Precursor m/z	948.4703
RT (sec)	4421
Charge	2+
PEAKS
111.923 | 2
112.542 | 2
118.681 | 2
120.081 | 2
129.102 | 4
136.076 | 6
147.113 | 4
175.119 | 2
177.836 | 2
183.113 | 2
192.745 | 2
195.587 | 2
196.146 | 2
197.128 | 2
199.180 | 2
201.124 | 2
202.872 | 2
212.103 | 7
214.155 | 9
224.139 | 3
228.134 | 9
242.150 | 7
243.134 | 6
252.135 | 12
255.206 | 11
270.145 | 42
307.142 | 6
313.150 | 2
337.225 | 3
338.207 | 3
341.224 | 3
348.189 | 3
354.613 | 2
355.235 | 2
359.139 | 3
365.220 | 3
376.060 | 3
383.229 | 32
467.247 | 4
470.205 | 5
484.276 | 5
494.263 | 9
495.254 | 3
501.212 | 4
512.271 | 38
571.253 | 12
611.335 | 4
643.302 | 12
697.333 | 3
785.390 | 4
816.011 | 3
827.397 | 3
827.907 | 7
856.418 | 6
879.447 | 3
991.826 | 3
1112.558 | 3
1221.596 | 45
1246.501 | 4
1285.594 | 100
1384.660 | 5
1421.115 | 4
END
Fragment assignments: 147.113: y1 +K, 307.142: y2 +C(cam), 470.205: y3 +Y, 571.253: y4 +T, 785.390: y6 +TI, 856.418: y7 +A, 1285.594: y11, 643.302: y11++, 1384.660: y12 +V, 270.145: b2 +(ac)-LN, 383.229: b3 +L, 512.271: b4 +E, 611.335: b5 +V, 129.102: y1-H2O, 1221.596: y11-CH4SO, 252.135: b2-H2O, 365.220: b3-H2O, 494.263: b4-H2O, 495.254: b4-NH3, 242.150: a2, 355.235: a3, 484.276: a4, 197.128: internal-VP, 212.103: internal-PN, 228.134: internal-NL, 243.134: internal-LE, 359.139: internal-PNM(ox), 501.212: internal-PNM(ox)AA, 136.076: immonium Y
Best hit: (ac)-LNLEVPNM(ox)AATITYC(cam)K
P(correct): 80%
Could also be: something unlisted (confidence 20%)
Observed mass: 1894.926 Da

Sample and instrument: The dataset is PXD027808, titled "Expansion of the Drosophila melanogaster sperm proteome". The sample derives from Drosophila melanogaster. Conditions of this sample: strain: w1118; material: sperm from seminal vesicles; time: 7 days old; medium: cornmeal medium. The digesting enzyme was trypsin. The instrument used was Q Exactive.